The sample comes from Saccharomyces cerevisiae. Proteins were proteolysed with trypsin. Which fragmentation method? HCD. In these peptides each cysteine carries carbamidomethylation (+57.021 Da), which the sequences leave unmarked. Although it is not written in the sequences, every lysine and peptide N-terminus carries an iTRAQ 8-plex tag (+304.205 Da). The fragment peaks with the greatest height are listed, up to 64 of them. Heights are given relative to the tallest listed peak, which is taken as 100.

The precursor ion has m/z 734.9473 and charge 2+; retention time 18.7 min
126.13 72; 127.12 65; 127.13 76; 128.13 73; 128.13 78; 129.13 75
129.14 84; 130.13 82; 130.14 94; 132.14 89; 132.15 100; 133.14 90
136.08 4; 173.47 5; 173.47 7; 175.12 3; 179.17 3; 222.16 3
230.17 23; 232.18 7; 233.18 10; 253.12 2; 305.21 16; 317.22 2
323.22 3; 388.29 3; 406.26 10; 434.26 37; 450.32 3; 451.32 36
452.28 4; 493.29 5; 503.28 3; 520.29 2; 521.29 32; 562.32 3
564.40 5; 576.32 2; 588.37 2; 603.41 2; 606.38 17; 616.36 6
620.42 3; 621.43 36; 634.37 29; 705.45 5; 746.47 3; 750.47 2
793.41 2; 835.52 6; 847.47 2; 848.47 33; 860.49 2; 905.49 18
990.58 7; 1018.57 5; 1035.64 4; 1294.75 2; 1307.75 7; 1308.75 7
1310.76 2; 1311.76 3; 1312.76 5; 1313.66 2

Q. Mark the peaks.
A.
451.32 → y1
564.40 → y2
621.43 → y3
835.52 → y5
1035.64 → y7
434.26 → b1
521.29 → b2
634.37 → b3
848.47 → b5
905.49 → b6
1018.57 → b7
603.41 → y3-H2O
503.28 → b2-H2O
616.36 → b3-H2O
406.26 → a1
493.29 → a2
606.38 → a3
990.58 → a7
305.21 → tag ion

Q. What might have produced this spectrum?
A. ESLVDGIK (confidence 0.99)

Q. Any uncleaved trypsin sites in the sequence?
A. None present.

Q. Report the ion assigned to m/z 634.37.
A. m/z 634.37 represents b3, namely the first 3 residues (ESL), charge 1+.

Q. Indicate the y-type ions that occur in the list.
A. y1, y2, y3, y5 and y7.